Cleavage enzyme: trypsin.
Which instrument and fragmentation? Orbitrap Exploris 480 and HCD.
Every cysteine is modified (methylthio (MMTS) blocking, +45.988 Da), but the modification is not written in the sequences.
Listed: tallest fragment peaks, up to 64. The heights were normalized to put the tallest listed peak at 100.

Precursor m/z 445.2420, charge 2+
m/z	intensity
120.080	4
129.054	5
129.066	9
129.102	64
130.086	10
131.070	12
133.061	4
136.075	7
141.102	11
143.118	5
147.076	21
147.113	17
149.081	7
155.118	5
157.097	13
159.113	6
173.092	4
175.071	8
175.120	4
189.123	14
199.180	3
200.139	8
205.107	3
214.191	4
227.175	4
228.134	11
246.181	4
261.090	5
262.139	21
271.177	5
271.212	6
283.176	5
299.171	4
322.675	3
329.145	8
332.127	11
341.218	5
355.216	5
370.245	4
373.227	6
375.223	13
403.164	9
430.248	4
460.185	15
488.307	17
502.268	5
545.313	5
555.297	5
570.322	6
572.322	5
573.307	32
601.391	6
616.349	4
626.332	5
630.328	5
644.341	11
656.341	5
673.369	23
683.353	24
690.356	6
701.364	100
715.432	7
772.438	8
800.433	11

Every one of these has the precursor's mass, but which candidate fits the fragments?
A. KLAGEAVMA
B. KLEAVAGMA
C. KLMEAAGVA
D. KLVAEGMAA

KLMEAAGVA, option C.

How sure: confident, 99%
Assigned peaks:
ion	m/z
y_2	189.123
a_2	214.191
y_3-H2O	228.134
y_4-H2O	299.171
b_6++	322.675
EAAG internal	329.145
MEA internal	332.127
b_3-H2O	355.216
b_3	373.227
MEAA internal	403.164
b_4	502.268
a_5	545.313
b_5-H2O	555.297
b_5	573.307
a_6	616.349
b_6-H2O	626.332
b_6	644.341
a_7	673.369
b_7-H2O	683.353
b_7	701.364
a_8	772.438
b_8	800.433